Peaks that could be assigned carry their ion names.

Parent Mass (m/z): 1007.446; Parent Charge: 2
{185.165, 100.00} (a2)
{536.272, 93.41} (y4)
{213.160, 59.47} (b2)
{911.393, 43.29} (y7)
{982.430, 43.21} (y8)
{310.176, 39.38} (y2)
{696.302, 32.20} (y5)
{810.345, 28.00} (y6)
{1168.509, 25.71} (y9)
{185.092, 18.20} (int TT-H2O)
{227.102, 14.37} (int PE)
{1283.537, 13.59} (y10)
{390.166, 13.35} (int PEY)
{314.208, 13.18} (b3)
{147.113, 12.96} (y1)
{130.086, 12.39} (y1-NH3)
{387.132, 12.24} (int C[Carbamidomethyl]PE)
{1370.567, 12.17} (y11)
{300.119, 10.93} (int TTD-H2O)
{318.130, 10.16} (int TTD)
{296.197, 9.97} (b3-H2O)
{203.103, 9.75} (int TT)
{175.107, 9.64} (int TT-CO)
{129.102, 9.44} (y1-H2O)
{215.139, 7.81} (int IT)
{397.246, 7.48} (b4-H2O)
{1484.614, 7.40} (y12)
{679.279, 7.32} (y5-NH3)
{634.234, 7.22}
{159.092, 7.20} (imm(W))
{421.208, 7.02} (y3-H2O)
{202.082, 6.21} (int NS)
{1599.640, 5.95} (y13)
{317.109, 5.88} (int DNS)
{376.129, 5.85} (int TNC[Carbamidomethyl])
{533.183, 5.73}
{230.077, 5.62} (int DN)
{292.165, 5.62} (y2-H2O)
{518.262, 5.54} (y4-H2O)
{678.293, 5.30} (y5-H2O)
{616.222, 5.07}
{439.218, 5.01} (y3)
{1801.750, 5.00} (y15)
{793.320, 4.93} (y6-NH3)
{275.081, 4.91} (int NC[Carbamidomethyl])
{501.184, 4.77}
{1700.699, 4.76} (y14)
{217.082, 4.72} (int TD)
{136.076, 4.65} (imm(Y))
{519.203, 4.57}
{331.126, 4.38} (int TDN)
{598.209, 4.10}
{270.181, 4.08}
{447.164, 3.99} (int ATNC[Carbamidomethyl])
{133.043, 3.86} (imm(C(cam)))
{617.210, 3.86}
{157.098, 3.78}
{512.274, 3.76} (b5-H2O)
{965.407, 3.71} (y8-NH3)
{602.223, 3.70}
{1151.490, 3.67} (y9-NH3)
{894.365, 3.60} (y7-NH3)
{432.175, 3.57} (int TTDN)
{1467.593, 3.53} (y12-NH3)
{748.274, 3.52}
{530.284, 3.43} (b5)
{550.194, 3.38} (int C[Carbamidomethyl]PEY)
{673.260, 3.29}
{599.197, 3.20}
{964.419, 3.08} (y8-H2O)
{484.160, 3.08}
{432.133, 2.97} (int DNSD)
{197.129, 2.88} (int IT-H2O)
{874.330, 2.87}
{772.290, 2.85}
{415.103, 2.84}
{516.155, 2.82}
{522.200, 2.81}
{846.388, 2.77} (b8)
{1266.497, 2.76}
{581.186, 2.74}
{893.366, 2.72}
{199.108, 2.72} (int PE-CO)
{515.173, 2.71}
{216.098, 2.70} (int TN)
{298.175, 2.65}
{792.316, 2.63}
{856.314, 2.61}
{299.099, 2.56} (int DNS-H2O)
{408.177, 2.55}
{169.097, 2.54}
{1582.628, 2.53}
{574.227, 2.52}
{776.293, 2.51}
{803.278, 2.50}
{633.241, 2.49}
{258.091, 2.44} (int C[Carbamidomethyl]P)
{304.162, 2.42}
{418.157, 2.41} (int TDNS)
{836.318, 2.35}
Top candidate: VITTDNSDWATNC[Carbamidomethyl]PEYK
P(correct): 0.99
PTMs: carbamidomethylation on C13; Matched intensity: 88%; Backbone bonds with an ion: 15 of 16; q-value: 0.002; Observed mass: 2012.877 Da; Peptide ends: one end was not made by the enzyme; Order not fixed by the main ion series: V1-I2

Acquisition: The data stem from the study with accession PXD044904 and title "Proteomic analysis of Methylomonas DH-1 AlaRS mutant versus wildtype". Source organism: Methylomonas sp. Cell lysate proteins (100 µg) in TEAB reduced with DTT, alkylated with IAA, trypsin-digested, desalted on Oasis HLB; nanoLC on PepMap C18 50 cm, 130 min gradient; Q Exactive Plus positive mode, data-dependent top 12. Sample conditions: strain: DH-1; material: cells; medium: nitrate mineral salts medium with 20% methane. Digestion enzyme: trypsin. Tandem mass spectra were obtained on Q Exactive Plus by means of HCD fragmentation.